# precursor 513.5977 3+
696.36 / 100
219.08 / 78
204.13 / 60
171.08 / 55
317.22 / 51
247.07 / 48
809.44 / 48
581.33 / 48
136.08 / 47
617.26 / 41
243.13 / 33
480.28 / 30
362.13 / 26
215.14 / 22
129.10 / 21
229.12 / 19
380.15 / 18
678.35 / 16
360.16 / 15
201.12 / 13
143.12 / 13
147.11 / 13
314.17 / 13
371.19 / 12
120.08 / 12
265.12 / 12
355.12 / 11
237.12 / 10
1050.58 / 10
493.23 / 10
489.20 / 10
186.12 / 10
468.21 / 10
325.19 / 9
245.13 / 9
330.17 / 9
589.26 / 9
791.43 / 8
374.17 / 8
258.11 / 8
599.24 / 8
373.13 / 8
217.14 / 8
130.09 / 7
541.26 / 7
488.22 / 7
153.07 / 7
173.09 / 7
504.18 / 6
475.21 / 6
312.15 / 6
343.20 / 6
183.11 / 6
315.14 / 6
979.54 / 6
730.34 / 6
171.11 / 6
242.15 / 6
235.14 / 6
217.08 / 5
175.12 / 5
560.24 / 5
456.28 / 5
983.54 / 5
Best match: DMLEAGILDTYLGK
Reliability: very strong, 99%
Runners-up: n/a
PTMs: none | Calculated mass: 1537.7698 Da | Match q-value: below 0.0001 | Source protein: T-complex protein 1 subunit theta (CCT8, P50990) | Residues: 491-504 | Organism: Homo sapiens | Precursor neutral mass: 1537.771 Da
Assigned peaks: 129.10 is y_1-H2O, 130.09 is y_1-NH3, 136.08 is Imm-Y, 143.12 is internal GI-CO, 147.11 is y_1, 171.11 is internal GI, 186.12 is y_2-H2O, 201.12 is internal LD-CO, 204.13 is y_2, 215.14 is internal LE-CO, 217.08 is internal DT, 217.14 is internal ML-CO, 219.08 is a_2, 229.12 is internal LD, 237.12 is internal TY-CO, 242.15 is internal AGI, 243.13 is internal LE, 245.13 is internal ML, 247.07 is b_2, 258.11 is internal EAG, 265.12 is internal TY, 312.15 is internal LDT-H2O, 314.17 is internal LEA, 317.22 is y_3, 330.17 is internal LDT, 360.16 is b_3, 362.13 is internal DTY-H2O, 371.19 is internal LEAG, 374.17 is internal MLE, 380.15 is internal DTY, 480.28 is y_4, 489.20 is b_4, 493.23 is internal LDTY, 560.24 is b_5, 581.33 is y_5, 589.26 is a_6, 617.26 is b_6, 678.35 is y_6-H2O, 696.36 is y_6, 730.34 is b_7, 791.43 is y_7-H2O, 809.44 is y_7, 979.54 is y_9, 1050.58 is y_10

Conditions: Species in the dataset: Homo sapiens and Mus musculus. Peptides were produced with trypsin as the protease. Analysis was carried out on Q Exactive.